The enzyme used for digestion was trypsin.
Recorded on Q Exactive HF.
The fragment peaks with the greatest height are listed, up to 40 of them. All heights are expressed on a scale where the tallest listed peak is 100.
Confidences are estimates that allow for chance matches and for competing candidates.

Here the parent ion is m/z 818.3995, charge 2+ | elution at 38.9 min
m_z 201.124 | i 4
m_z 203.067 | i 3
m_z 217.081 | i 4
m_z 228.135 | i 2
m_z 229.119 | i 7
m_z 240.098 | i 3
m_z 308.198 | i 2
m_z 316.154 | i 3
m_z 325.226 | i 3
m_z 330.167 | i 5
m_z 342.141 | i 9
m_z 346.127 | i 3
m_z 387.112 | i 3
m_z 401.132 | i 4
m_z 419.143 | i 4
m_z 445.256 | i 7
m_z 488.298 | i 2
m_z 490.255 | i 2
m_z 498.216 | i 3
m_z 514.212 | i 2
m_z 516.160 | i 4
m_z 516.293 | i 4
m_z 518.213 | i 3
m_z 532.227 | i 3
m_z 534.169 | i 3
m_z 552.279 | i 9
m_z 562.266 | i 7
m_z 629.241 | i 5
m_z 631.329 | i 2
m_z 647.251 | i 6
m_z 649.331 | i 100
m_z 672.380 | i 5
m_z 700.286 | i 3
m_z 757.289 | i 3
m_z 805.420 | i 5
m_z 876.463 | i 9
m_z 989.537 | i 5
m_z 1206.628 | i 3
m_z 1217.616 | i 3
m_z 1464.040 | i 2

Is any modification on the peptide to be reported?
None.

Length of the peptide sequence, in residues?
A total of 16 residues.

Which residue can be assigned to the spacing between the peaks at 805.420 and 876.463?
The distance between the peaks is 71.043, which fits the residue mass of alanine (A), 71.037.

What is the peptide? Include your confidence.
  LDSDSEIAGVPPLHAD (99%)

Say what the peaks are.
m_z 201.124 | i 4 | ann a2
m_z 203.067 | i 3 | ann internal DS
m_z 217.081 | i 4 | ann internal SE
m_z 228.135 | i 2 | ann internal AGV
m_z 229.119 | i 7 | ann b2
m_z 240.098 | i 3 | ann unassigned
m_z 308.198 | i 2 | ann internal PPL
m_z 316.154 | i 3 | ann b3
m_z 325.226 | i 3 | ann unassigned
m_z 330.167 | i 5 | ann internal SEI
m_z 342.141 | i 9 | ann y3
m_z 346.127 | i 3 | ann unassigned
m_z 387.112 | i 3 | ann unassigned
m_z 401.132 | i 4 | ann unassigned
m_z 419.143 | i 4 | ann internal SDSE
m_z 445.256 | i 7 | ann internal PPLH
m_z 488.298 | i 2 | ann unassigned
m_z 490.255 | i 2 | ann unassigned
m_z 498.216 | i 3 | ann unassigned
m_z 514.212 | i 2 | ann unassigned
m_z 516.160 | i 4 | ann unassigned
m_z 516.293 | i 4 | ann internal PPLHA
m_z 518.213 | i 3 | ann b5
m_z 532.227 | i 3 | ann unassigned
m_z 534.169 | i 3 | ann unassigned
m_z 552.279 | i 9 | ann y5
m_z 562.266 | i 7 | ann unassigned
m_z 629.241 | i 5 | ann b6-H2O
m_z 631.329 | i 2 | ann y6-H2O
m_z 647.251 | i 6 | ann b6
m_z 649.331 | i 100 | ann y6
m_z 672.380 | i 5 | ann unassigned
m_z 700.286 | i 3 | ann unassigned
m_z 757.289 | i 3 | ann unassigned
m_z 805.420 | i 5 | ann y8
m_z 876.463 | i 9 | ann y9
m_z 989.537 | i 5 | ann y10
m_z 1206.628 | i 3 | ann unassigned
m_z 1217.616 | i 3 | ann unassigned
m_z 1464.040 | i 2 | ann unassigned

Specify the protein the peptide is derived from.
Chitinase-like protein EN03 isoform X1 (LOC113519442, A0A6J1X3D8), residues 310 to 325 (shared; other genes: 1).

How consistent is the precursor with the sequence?
Expected m/z 818.3967; deviation +3.5 ppm.

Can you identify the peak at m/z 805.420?
The peak at m/z 805.420 is the ion y8, which here means the last 8 residues (GVPPLHAD), charge 1+.

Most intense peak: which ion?
m/z: 649.331 | Ion: y6 | Description: the last 6 residues (PPLHAD), charge 1+